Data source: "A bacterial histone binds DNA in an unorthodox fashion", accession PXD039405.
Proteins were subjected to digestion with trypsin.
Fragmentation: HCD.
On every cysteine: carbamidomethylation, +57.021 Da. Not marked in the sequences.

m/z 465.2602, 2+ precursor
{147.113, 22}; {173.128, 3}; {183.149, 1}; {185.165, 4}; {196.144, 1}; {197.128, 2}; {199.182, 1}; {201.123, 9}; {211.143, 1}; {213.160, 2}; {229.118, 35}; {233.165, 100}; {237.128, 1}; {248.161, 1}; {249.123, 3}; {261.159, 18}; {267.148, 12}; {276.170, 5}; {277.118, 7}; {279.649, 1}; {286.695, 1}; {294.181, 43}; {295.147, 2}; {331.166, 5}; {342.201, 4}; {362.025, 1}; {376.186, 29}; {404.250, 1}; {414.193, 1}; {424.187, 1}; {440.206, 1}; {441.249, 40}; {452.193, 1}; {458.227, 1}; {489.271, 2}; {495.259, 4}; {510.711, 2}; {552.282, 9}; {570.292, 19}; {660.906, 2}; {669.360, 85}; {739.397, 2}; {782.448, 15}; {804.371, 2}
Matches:
  FIVEFFK [0.99]
Modifications: none; Theoretical neutral mass: 928.5058 Da; Error: +0.0 ppm; Share of listed intensity explained: 89%; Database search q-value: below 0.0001; Protein's organism: Bdellovibrio bacteriovorus; Measured neutral mass: 928.506 Da; Stretches of unproven order: none
Ion assignments: 147.113 y1; 185.165 int(IV-CO); 201.123 int(VE-CO); 213.160 int(IV); 229.118 int(VE); 233.165 a2; 249.123 int(EF-CO); 261.159 b2; 276.170 y2-H2O; 277.118 int(EF); 294.181 y2; 342.201 int(IVE); 376.186 int(VEF); 424.187 int(EFF); 441.249 y3; 489.271 b4; 552.282 y4-H2O; 570.292 y4; 669.360 y5; 782.448 y6